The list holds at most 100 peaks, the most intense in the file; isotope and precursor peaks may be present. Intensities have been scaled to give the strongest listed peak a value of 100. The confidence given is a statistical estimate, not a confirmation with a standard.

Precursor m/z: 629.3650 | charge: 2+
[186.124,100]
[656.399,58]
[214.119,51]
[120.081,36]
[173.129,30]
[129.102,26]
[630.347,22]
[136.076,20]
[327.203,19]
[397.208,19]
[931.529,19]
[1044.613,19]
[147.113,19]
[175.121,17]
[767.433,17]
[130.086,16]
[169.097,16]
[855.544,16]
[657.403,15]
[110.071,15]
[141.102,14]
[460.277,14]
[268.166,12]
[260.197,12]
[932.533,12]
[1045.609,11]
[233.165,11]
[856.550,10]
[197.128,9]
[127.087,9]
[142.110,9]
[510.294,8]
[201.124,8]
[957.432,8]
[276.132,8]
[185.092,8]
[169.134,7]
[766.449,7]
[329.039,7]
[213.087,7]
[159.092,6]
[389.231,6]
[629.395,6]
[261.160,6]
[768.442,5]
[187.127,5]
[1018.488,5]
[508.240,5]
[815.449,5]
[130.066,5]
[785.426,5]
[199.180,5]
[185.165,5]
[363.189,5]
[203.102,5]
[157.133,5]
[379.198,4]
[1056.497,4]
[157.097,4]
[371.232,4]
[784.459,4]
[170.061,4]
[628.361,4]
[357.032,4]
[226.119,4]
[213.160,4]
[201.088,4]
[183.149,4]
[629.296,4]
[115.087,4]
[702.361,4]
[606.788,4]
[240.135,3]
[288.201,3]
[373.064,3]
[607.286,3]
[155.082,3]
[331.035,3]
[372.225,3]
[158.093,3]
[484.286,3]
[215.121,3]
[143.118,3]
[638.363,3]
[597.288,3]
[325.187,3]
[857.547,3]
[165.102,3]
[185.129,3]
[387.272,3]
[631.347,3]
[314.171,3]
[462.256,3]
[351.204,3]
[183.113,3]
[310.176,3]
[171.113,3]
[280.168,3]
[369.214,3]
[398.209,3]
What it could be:
1. NVLFQPVAELK: 99%
Mods: none | Mass error: +2.0 ppm | Backbone bonds with an ion: 7 of 10 | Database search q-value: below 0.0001 | Source protein: ATP-dependent 6-phosphofructokinase, platelet type (PFKP, P47859) | Residues: 726-736
Marked peaks: 147.11 (y1); 260.20 (y2); 460.28 (y4); 656.40 (y6); 784.46 (y7); 931.53 (y8); 1044.61 (y9); 214.12 (b2); 327.20 (b3); 129.10 (y1-H2O); 130.09 (y1-NH3); 371.23 (y3-H2O); 766.45 (y7-H2O); 767.43 (y7-NH3); 310.18 (b3-NH3); 186.12 (a2); 143.12 (internal VA-CO); 169.13 (internal PV-CO); 171.11 (internal VA); 185.17 (internal VL-CO); 197.13 (internal PV); 201.09 (internal AE); 213.16 (internal VL); 226.12 (internal QP); 233.17 (internal LF-CO); 261.16 (internal LF); 268.17 (internal PVA); 276.13 (internal FQ); 314.17 (internal AEL); 325.19 (internal QPV); 397.21 (internal PVAE); 510.29 (internal PVAEL); 120.08 (imm F); 187.13 (a2 isotope); 215.12 (b2 isotope); 398.21 (internal PVAE isotope); 657.40 (y6 isotope); 768.44 (y7-NH3 isotope); 932.53 (y8 isotope); 1045.61 (y9 isotope)

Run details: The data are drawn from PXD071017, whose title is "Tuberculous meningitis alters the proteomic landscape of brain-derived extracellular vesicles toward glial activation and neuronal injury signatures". Organism: Oryctolagus cuniculus. Experimental condition: material: brain-derived extracellular vesicles. The digestion used trypsin. Spectrometer: Orbitrap Exploris 240.